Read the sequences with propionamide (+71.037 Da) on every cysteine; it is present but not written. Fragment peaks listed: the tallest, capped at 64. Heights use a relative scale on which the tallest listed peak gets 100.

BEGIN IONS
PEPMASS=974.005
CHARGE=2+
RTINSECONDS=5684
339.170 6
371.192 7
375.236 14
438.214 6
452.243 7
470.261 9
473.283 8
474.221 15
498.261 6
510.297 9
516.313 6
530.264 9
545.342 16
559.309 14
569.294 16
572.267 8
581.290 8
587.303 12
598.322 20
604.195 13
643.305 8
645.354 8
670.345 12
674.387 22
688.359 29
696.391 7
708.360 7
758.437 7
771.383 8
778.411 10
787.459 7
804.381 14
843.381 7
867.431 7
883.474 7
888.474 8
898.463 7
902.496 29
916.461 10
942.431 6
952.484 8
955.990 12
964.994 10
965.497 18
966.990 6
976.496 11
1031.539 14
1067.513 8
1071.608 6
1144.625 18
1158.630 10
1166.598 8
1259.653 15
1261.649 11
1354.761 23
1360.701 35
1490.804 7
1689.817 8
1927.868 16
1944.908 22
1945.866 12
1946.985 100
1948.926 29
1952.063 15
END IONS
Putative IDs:
  ASLSDLTDLEDIEGLTVR - 99%
PTMs: none; Monoisotopic mass: 1945.9844 Da; Intensity explained: 49%; Backbone bonds with an ion: 9 of 17; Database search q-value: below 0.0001; Precursor neutral mass: 1945.995 Da; Residues the ladder does not order: A1-D5, D11-I12, G14-L15, T16-R18
Assignments: 375.236 y(3); 474.221 b(5); 545.342 y(5); 559.309 a(6); 569.294 b(6)-H2O; 587.303 b(6); 670.345 b(7)-H2O; 674.387 y(6); 688.359 b(7); 888.474 a(9); 898.463 b(9)-H2O; 902.496 y(8); 916.461 b(9); 964.994 precursor-H2O 2+; 965.497 precursor-NH3 2+; 1031.539 y(9); 1144.625 y(10); 1259.653 y(11); 1360.701 y(12); 1946.985 precursor

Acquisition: Taxonomy: Homo sapiens. Digest: trypsin. Mass spectrometer: timsTOF Pro.